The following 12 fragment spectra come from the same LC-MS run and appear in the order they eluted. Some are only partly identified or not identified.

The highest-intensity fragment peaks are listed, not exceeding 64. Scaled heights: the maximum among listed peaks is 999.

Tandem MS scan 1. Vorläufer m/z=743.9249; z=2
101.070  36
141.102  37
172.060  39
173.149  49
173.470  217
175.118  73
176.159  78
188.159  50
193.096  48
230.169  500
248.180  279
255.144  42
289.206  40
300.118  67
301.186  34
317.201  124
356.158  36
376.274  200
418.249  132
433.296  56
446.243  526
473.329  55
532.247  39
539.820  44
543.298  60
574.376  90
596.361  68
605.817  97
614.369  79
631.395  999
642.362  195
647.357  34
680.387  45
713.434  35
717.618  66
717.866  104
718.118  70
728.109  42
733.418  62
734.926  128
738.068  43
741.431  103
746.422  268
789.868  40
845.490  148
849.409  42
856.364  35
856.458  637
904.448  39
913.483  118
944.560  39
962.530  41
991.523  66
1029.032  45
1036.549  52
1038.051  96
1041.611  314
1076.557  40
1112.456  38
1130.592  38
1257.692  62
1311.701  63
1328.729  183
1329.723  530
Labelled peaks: 376.274 y1+ | 574.376 y3+ | 631.395 y4+ | 746.422 y5+ | 845.490 y6+ | 944.560 y7+ | 1041.611 y8+ | 317.201 b1+ | 446.243 b2+ | 543.298 b3+ | 642.362 b4+ | 741.431 b5+ | 856.458 b6+ | 913.483 b7+ | 614.369 y4-NH3+ | 289.206 a1+ | 418.249 a2+ | 713.434 a5+ | 734.926 precursor-H2O++ | 230.169 tag ion
Best hit: [TMT6plex]-SEPVVDGPTK[TMT6plex]
Probability: 0.99
Calculated mass: 1485.8445 Da; Error: -6.2 ppm; Share of listed intensity explained: 59%; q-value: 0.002

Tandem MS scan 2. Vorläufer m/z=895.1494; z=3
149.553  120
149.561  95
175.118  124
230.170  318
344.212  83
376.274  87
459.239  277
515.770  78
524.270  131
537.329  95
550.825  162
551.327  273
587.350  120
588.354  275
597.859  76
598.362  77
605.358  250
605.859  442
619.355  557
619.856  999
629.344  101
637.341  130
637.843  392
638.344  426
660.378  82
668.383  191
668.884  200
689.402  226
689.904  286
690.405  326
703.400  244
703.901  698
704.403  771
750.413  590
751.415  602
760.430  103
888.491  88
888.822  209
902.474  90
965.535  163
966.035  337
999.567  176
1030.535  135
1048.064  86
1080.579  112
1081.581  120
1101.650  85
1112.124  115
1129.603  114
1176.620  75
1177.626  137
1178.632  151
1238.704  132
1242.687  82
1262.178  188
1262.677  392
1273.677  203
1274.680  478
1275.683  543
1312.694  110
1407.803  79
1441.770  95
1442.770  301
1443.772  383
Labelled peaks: 376.274 y1+ | 588.354 y3+ | 689.402 y4+ | 999.567 y8+ | 1312.694 y11+ | 1176.620 y20++ | 660.378 b4+ | 902.474 b6+ | 1030.535 b7+ | 1129.603 b8+ | 1242.687 b9+ | 230.170 tag ion | 690.405 y4+ isotope
Best hit: [TMT6plex]-TVTENQQVLQPSEPAAATPDK[TMT6plex] via the M+1 peak
Probability: 0.90
Calculated mass: 2681.4278 Da; Share of listed intensity explained: 14%; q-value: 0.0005

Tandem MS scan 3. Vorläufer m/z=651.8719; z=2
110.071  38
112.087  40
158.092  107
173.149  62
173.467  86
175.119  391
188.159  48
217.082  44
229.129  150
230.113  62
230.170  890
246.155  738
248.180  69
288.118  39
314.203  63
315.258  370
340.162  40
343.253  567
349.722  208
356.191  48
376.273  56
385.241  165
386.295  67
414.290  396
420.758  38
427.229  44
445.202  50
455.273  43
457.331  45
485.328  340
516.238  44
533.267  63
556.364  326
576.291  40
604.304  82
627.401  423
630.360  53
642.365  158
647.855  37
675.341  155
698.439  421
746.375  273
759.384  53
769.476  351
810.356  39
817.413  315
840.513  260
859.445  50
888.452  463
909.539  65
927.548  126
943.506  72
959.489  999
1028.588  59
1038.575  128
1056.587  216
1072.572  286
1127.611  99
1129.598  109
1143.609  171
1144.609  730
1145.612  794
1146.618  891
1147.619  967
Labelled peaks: 175.119 y1+ | 246.155 y2+ | 533.267 y5+ | 604.304 y6+ | 675.341 y7+ | 746.375 y8+ | 817.413 y9+ | 888.452 y10+ | 959.489 y11+ | 343.253 b1+ | 414.290 b2+ | 485.328 b3+ | 556.364 b4+ | 627.401 b5+ | 698.439 b6+ | 769.476 b7+ | 840.513 b8+ | 927.548 b9+ | 1056.587 b10+ | 158.092 y1-NH3+ | 229.129 y2-NH3+ | 445.202 y4-NH3+ | 516.238 y5-NH3+ | 909.539 b9-H2O+ | 1038.575 b10-H2O+ | 315.258 a1+ | 386.295 a2+ | 457.331 a3+ | 1028.588 a10+ | 642.365 precursor-H2O++ | 217.082 SE internal | 230.113 AAS internal | 288.118 ASE internal | 112.087 immonium R-NH3 | 230.170 tag ion
Best hit: [TMT6plex]-LAAAAAAASEAR via the M+1 peak
Probability: 0.99
Calculated mass: 1300.7302 Da; Share of listed intensity explained: 63%; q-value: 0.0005

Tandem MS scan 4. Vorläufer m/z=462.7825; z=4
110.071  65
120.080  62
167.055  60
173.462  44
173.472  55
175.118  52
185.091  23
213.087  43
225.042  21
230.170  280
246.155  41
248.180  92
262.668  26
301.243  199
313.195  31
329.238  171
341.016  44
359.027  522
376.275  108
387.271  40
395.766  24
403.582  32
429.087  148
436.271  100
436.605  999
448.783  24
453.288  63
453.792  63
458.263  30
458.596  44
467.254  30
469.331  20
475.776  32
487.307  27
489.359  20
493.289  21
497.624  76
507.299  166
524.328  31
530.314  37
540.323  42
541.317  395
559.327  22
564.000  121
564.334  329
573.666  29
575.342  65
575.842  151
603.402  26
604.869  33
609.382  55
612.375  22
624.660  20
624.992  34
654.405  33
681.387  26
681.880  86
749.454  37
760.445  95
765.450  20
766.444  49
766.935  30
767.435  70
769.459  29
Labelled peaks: 376.275 y1+ | 489.359 y2+ | 603.402 y3+ | 604.869 y6++ | 403.582 y6+++ | 654.405 y7++ | 436.605 y7+++ | 760.445 y9++ | 507.299 y9+++ | 329.238 b1+ | 541.317 b3+ | 301.243 a1+ | 230.170 tag ion
Best hit: [TMT6plex]-VPDVPK[TMT6plex]ENLK[TMT6plex] with a sodium ion in place of a proton (+21.982 Da) (unlocalised)
Probability: 0.90

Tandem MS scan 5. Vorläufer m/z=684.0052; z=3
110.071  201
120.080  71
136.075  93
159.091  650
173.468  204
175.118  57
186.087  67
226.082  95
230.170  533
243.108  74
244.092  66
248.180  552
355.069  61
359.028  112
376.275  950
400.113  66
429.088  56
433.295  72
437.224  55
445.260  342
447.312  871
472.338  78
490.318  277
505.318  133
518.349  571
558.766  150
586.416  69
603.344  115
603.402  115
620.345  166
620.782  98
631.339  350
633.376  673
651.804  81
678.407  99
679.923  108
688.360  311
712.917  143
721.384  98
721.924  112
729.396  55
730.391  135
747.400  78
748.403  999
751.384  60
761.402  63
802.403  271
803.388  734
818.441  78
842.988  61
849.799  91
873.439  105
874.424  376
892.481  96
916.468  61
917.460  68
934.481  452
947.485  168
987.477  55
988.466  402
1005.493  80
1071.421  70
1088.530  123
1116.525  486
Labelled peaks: 376.275 y1+ | 447.312 y2+ | 518.349 y3+ | 633.376 y4+ | 748.403 y5+ | 934.481 y6+ | 445.260 b3+ | 631.339 b4+ | 688.360 b5+ | 803.388 b6+ | 874.424 b7+ | 988.466 b8+ | 1116.525 b9+ | 730.391 y5-H2O+ | 916.468 y6-H2O+ | 917.460 y6-NH3+ | 603.344 a4+ | 1088.530 a9+ | 186.087 AN internal | 243.108 NQ internal | 244.092 GN[Deamidated]A internal | 159.091 immonium W | 230.170 tag ion
Best hit: [TMT6plex]-GGTWGN[Deamidated]ANQWDDAAK[TMT6plex]
Probability: 0.75
Other possibilities: [TMT6plex]-GGTWGNAN[Deamidated]QWDDAAK[TMT6plex] 0.25

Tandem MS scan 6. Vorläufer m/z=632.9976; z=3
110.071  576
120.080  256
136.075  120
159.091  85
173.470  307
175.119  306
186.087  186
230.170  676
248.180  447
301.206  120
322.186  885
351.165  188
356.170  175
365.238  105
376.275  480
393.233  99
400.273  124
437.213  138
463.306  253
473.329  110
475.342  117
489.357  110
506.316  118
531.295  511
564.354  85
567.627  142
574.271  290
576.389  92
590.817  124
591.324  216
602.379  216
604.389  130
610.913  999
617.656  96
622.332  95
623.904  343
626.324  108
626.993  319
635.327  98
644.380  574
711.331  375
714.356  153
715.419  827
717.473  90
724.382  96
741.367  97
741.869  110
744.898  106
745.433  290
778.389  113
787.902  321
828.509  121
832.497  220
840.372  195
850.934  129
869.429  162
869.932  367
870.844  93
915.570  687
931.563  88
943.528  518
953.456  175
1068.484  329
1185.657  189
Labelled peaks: 175.119 y1+ | 322.186 y2+ | 437.213 y3+ | 574.271 y4+ | 711.331 y5+ | 356.170 y5++ | 840.372 y6+ | 953.456 y7+ | 1068.484 y8+ | 301.206 b1+ | 531.295 b3+ | 644.380 b4+ | 715.419 b5+ | 943.528 b7+ | 1185.657 b9+ | 787.902 b12++ | 626.993 precursor-NH3+++ | 110.071 immonium H | 120.080 immonium F | 230.170 tag ion
Best hit: [TMT6plex]-ATEIAIDLEHHDFR via the M+1 peak
Probability: 0.99
Calculated mass: 1894.9740 Da; Share of listed intensity explained: 48%; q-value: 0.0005

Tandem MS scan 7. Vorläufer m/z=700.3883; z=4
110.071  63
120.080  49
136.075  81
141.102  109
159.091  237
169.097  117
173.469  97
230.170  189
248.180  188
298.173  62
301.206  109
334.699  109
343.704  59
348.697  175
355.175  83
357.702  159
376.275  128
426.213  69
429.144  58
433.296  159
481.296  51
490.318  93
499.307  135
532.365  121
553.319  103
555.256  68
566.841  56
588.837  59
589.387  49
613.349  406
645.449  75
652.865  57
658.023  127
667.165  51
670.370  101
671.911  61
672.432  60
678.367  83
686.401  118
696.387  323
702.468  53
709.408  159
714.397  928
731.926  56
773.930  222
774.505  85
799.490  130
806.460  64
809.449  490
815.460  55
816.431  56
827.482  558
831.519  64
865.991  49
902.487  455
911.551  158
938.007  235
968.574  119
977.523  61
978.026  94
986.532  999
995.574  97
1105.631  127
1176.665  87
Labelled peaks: 376.275 y1+ | 433.296 y2+ | 532.365 y3+ | 645.449 y4+ | 911.551 y6+ | 1105.631 y7+ | 553.319 y7++ | 1176.665 y8+ | 588.837 y8++ | 652.865 y9++ | 709.408 y10++ | 773.930 y11++ | 809.449 y12++ | 902.487 y13++ | 938.007 y14++ | 986.532 y15++ | 658.023 y15+++ | 301.206 b1+ | 499.307 b3+ | 613.349 b4+ | 714.397 b5+ | 827.482 b6+ | 995.574 b8+ | 977.523 y15-H2O++ | 978.026 y15-NH3++ | 481.296 b3-H2O+ | 696.387 b5-H2O+ | 686.401 a5+ | 799.490 a6+ | 141.102 PA-CO internal | 169.097 PA internal | 355.175 PAW internal | 426.213 PAWA internal | 555.256 PAWAE internal | 110.071 immonium H | 159.091 immonium W | 230.170 tag ion
Best hit: [TMT6plex]-APTNTLPAWAELQAH[Carbamidomethyl]HEIVGK[TMT6plex]
Probability: 0.50
Other possibilities: [TMT6plex]-APTNTLPAWAELQAHH[Carbamidomethyl]EIVGK[TMT6plex] 0.15; [TMT6plex]-APTNTLPAWAELQAHHE[Carbamidomethyl]IVGK[TMT6plex] 0.05

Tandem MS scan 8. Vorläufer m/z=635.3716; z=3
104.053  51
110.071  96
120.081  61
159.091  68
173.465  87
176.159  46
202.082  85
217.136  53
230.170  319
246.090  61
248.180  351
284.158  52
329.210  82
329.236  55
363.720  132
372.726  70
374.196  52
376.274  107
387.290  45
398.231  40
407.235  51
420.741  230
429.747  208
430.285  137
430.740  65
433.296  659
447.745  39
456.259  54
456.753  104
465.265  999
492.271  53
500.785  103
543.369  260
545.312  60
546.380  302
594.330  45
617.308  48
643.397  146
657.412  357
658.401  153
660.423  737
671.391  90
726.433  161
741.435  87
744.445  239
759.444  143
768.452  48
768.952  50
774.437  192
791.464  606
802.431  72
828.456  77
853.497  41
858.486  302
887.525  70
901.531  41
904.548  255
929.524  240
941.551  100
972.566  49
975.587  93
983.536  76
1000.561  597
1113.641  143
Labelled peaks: -
Best hit: not identified

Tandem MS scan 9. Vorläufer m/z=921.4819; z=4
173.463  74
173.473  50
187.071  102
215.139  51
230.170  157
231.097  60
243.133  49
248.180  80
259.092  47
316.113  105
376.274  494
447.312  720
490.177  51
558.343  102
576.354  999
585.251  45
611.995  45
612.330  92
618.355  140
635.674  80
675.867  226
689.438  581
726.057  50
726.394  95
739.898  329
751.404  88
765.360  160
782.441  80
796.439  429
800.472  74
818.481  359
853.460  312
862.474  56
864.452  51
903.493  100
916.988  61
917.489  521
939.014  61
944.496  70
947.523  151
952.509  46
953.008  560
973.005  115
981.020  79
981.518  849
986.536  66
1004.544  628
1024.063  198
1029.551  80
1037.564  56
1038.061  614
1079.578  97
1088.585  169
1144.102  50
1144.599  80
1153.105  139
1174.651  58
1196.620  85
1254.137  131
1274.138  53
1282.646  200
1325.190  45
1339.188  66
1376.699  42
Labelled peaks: 376.274 y1+ | 447.312 y2+ | 576.354 y3+ | 689.438 y4+ | 818.481 y5+ | 947.523 y6+ | 1004.544 y7+ | 1174.651 y9+ | 1376.699 y11+ | 765.360 b5+ | 618.355 b7++ | 675.867 b8++ | 739.898 b9++ | 796.439 b10++ | 853.460 b11++ | 917.489 b12++ | 953.008 b13++ | 981.518 b14++ | 1038.061 b15++ | 1088.585 b16++ | 1153.105 b17++ | 1196.620 b18++ | 1254.137 b19++ | 1282.646 b20++ | 1339.188 b21++ | 558.343 y3-H2O+ | 800.472 y5-H2O+ | 986.536 y7-H2O+ | 944.496 b13-NH3++ | 973.005 b14-NH3++ | 1029.551 b15-NH3++ | 1079.578 b16-H2O++ | 1144.102 b17-H2O++ | 1144.599 b17-NH3++ | 1274.138 b20-NH3++ | 187.071 GE internal | 215.139 IT internal | 231.097 TE internal | 243.133 EI internal | 259.092 EE internal | 316.113 AED internal | 230.170 tag ion
Best hit: [TMT6plex]-GYAEDLK[TMT6plex]DQINQAGITESDGLGEEIEAK[TMT6plex] via the M+2 peak
Probability: 0.99
Calculated mass: 3679.9037 Da; Share of listed intensity explained: 87%; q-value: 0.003

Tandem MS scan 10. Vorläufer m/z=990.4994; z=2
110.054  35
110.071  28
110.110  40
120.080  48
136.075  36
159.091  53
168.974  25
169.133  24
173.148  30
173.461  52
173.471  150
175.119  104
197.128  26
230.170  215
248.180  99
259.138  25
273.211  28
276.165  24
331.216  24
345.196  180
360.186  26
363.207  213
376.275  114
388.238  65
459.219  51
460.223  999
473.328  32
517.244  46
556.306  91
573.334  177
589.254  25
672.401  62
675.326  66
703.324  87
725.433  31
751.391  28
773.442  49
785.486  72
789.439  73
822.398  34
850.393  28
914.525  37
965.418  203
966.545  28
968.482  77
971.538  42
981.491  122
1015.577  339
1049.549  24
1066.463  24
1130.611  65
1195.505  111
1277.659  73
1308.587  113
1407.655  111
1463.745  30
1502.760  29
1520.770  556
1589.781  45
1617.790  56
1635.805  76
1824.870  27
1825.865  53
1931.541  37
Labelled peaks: 175.119 y1+ | 276.165 y2+ | 573.334 y5+ | 672.401 y6+ | 785.486 y7+ | 914.525 y8+ | 1015.577 y9+ | 1130.611 y10+ | 1277.659 y11+ | 1463.745 y12+ | 1520.770 y13+ | 1635.805 y14+ | 345.196 b1+ | 460.223 b2+ | 517.244 b3+ | 703.324 b4+ | 850.393 b5+ | 965.418 b6+ | 1066.463 b7+ | 1195.505 b8+ | 1308.587 b9+ | 1407.655 b10+ | 259.138 y2-NH3+ | 360.186 y3-NH3+ | 556.306 y5-NH3+ | 1502.760 y13-H2O+ | 1617.790 y14-H2O+ | 675.326 a4+ | 822.398 a5+ | 981.491 precursor-H2O++ | 169.133 VP-CO internal | 197.128 VP internal | 120.080 immonium F | 159.091 immonium W | 230.170 tag ion
Best hit: [TMT6plex]-DN[Deamidated]GWFDTEIVPVTTR
Probability: 0.99
Calculated mass: 1978.9839 Da; Error: +0.2 ppm; Share of listed intensity explained: 74%; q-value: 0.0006

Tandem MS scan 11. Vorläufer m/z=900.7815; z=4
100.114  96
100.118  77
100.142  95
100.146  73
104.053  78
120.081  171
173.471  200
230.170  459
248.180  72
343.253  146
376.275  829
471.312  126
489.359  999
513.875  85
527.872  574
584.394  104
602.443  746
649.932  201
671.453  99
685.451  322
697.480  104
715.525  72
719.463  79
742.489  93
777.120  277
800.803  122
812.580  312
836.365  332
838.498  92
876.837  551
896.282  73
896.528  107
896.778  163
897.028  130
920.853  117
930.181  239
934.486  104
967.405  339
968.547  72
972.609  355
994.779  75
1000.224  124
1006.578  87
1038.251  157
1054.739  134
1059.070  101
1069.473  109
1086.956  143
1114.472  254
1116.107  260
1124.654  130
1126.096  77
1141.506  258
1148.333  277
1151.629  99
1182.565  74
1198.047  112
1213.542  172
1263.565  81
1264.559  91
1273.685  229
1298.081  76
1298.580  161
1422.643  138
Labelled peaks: 376.275 y1+ | 489.359 y2+ | 602.443 y3+ | 715.525 y4+ | 812.580 y5+ | 972.609 y6+ | 1116.107 y15++ | 1151.629 y16++ | 1273.685 y18++ | 968.547 y19+++ | 343.253 b1+ | 471.312 b2+ | 584.394 b3+ | 697.480 b4+ | 1054.739 b5+ | 527.872 b5++ | 649.932 b7++ | 685.451 b8++ | 777.120 b14+++ | 800.803 b15+++ | 838.498 b16+++ | 876.837 b17+++ | 930.181 b18+++ | 1000.224 b20+++ | 1059.070 y14-NH3++ | 896.282 precursor-H2O++++ | 896.528 precursor-NH3++++ | 120.081 immonium F | 230.170 tag ion | 896.778 precursor-NH3++++ isotope | 897.028 precursor-NH3++++ 2nd isotope
Best hit: [TMT6plex]-LQILK[TMT6plex]PFAPW[Dioxidation]DGK[TMT6plex]DAIDC[Carbamidomethyl]PILIK[TMT6plex]
Probability: 0.80

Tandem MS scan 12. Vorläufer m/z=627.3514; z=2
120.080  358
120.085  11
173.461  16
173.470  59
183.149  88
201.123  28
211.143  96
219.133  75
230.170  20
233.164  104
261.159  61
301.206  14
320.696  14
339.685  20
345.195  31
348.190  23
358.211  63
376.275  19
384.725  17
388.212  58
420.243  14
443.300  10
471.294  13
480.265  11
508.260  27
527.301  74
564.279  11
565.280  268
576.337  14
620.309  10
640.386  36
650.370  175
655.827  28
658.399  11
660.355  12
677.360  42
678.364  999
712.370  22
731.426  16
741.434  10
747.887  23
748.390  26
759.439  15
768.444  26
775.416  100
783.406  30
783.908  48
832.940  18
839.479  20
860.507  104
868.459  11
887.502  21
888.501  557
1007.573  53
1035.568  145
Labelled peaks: 219.133 y2+ | 576.337 y5+ | 345.195 b1+ | 508.260 b2+ | 565.280 b3+ | 678.364 b4+ | 775.416 b5+ | 888.501 b6+ | 1035.568 b7+ | 201.123 y2-H2O+ | 348.190 y3-H2O+ | 660.355 b4-H2O+ | 480.265 a2+ | 650.370 a4+ | 860.507 a6+ | 1007.573 a7+ | 183.149 IP-CO internal | 211.143 IP internal | 233.164 IF-CO internal | 261.159 IF internal | 358.211 PIF internal | 471.294 IPIF internal | 120.080 immonium F | 230.170 tag ion
Best hit: [TMT6plex]-DYGIPIFLS
Probability: 0.99
Calculated mass: 1252.6906 Da; Error: -1.9 ppm; Share of listed intensity explained: 82%; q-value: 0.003

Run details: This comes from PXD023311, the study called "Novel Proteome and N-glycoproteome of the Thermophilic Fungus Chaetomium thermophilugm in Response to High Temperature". Species: Thermochaetoides thermophila. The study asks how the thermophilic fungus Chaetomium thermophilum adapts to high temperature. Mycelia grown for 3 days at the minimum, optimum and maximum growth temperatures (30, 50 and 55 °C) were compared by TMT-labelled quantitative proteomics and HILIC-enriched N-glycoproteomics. Experimental condition: strain: CGMCC 3.17990; material: mycelium; medium: CCM medium; time: 3 days growth; temperature: 30, 50 and 55 °C mixed in one TMT set; fraction: 8. For digestion, trypsin was used. Instrument = Q Exactive Plus; fragmentation = HCD.